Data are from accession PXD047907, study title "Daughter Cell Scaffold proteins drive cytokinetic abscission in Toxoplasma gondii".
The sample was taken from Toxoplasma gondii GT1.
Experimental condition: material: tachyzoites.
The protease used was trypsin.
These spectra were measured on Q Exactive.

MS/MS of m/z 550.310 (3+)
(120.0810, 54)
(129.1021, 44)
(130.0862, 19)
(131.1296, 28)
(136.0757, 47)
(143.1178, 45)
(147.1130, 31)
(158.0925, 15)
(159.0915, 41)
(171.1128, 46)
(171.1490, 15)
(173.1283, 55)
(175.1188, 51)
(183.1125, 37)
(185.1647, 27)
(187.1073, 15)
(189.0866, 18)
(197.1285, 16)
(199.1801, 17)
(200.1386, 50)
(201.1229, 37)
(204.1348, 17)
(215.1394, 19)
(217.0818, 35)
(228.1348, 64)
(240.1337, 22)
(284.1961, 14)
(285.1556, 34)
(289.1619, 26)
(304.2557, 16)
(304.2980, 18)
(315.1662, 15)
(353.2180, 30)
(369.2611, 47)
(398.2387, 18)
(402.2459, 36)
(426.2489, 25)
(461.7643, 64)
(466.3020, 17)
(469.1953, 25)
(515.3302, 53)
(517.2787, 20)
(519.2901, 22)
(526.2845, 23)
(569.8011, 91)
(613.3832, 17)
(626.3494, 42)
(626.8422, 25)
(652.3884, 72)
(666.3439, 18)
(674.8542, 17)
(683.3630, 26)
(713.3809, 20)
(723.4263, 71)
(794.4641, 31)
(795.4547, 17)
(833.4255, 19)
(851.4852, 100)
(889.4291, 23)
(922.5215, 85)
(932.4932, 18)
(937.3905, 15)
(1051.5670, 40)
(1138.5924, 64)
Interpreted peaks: 175.1188 y1; 289.1619 y2; 402.2459 y3; 515.3302 y4; 652.3884 y5; 723.4263 y6; 794.4641 y7; 851.4852 y8; 426.2489 y8^2; 922.5215 y9; 461.7643 y9^2; 1051.5670 y10; 526.2845 y10^2; 1138.5924 y11; 569.8011 y11^2; 626.3494 y12^2; 683.3630 y13^2; 171.1128 b2; 284.1961 b3; 398.2387 b4; 158.0925 y1-NH3; 517.2787 y10-H2O^2; 674.8542 y13-NH3^2; 143.1178 a2; 173.1283 int. LS-CO; 183.1125 int. LS-H2O; 189.0866 int. SE-CO; 200.1386 int. LN-CO; 201.1229 int. LS; 217.0818 int. SE; 228.1348 int. LN; 285.1556 int. GLN; 315.1662 int. NLS
Peptide: LGLNLSEAGAAHLLNR
Certainty: confident, 99%
Not ruled out: none close
Theoretical neutral mass: 1647.9057 Da
Cleavages seen: 14 of 15
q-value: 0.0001
Precursor neutral mass: 1647.908 Da